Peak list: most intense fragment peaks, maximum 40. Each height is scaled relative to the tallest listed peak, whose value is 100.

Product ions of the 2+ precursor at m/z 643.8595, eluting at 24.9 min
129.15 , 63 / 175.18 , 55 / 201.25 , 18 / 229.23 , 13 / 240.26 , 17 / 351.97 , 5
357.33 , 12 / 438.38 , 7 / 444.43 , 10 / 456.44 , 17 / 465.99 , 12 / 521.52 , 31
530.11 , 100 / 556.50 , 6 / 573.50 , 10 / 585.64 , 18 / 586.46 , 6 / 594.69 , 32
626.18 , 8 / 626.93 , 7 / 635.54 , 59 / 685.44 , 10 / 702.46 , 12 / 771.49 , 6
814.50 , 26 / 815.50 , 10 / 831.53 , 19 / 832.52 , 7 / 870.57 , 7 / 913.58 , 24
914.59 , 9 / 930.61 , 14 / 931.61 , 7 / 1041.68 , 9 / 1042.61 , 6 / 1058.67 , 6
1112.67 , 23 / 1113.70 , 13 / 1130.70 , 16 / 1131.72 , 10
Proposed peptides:
  VEKVEEELRR 99%
Chemical formula: C54H95N17O19 | Error: +4.2 ppm | Share of listed intensity explained: 67% | Backbone bonds with an ion: 8 of 9 | Precursor neutral mass: 1285.704 Da | Stretches of unproven order: L8-R9
Peak identities:
  175.18 y1
  201.25 a2
  229.23 b2
  351.97 y5²⁺
  357.33 b3
  438.38 b4-H2O
  444.43 y3
  456.44 b4
  465.99 y7²⁺
  530.11 y8²⁺
  556.50 y4-NH3
  573.50 y4
  594.69 y9²⁺
  685.44 y5-NH3
  702.46 y5
  814.50 y6-NH3
  815.50 y6-NH3 13C
  831.53 y6
  832.52 y6 13C
  913.58 y7-NH3
  914.59 y7-NH3 13C
  930.61 y7
  931.61 y7 13C
  1041.68 y8-NH3
  1042.61 y8-NH3 13C
  1058.67 y8
  1112.67 b9
  1113.70 b9 13C

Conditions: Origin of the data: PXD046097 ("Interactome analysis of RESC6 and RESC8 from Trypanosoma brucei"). Source organism: Trypanosoma brucei. The study asks how the organizer protein RESC14 shapes protein interactions within the RNA editing substrate binding complex in Trypanosoma brucei mitochondria. RESC6 and RESC8 were TurboID-tagged in a RESC14 RNAi background, biotinylated mitochondrial proteins were pulled down with streptavidin, and the parental 29-13 cells served as the negative control. The protease here was trypsin. Mass spectrometer: Orbitrap Fusion Lumos. Fragmentation method: HCD. Expect fragment mass errors of up to 0.5 m/z.